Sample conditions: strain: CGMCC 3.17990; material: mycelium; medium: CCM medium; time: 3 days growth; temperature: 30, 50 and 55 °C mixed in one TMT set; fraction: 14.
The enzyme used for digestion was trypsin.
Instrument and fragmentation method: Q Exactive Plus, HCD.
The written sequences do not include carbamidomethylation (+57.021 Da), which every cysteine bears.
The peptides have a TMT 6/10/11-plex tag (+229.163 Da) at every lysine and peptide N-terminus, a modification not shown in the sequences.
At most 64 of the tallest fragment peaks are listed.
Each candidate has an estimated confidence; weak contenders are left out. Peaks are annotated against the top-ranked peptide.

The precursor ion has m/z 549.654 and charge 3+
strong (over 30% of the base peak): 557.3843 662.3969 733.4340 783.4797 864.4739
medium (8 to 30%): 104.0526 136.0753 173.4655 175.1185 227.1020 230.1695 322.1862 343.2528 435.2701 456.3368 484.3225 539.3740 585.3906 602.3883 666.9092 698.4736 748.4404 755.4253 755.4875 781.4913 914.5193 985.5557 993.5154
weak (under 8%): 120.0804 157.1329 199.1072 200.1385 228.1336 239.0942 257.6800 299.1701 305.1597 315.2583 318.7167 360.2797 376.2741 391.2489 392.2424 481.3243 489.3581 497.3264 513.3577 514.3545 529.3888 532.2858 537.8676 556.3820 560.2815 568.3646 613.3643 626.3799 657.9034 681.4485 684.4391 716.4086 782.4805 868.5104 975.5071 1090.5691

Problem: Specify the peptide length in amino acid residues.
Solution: 12 residues in total.

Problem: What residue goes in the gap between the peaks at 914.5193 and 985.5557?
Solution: The difference is 71.0364, which corresponds to alanine (A), residue mass 71.0371.

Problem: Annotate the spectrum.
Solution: 104.0526 is imm(M), 120.0804 is imm(F), 175.1185 is y1, 199.1072 is TP internal, 200.1385 is LN-28 internal, 227.1020 is PE internal, 228.1336 is LN internal, 230.1695 is tag ion, 299.1701 is ALN internal, 305.1597 is y2-17, 315.2583 is a1, 322.1862 is y2, 343.2528 is b1, 435.2701 is y3, 456.3368 is b2, 529.3888 is a3, 532.2858 is y4-17, 539.3740 is b3-18, 557.3843 is b3, 662.3969 is y5, 716.4086 is y6-17, 733.4340 is y6, 755.4875 is a5, 783.4797 is b5, 864.4739 is y7, 914.5193 is b6, 975.5071 is y8-18, 985.5557 is b7, 993.5154 is y8, 1090.5691 is y9

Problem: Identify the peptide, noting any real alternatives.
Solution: IITPEMALNIFR (0.99)

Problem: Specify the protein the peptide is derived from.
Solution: DNA-directed RNA polymerase subunit (CTHT_0058480, G0SCU7, Chaetomium thermophilum), residues 213 to 224.

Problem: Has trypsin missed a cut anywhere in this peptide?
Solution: It has none.

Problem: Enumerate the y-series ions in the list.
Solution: y1, y2, y3, y5, y6, y7, y8 and y9.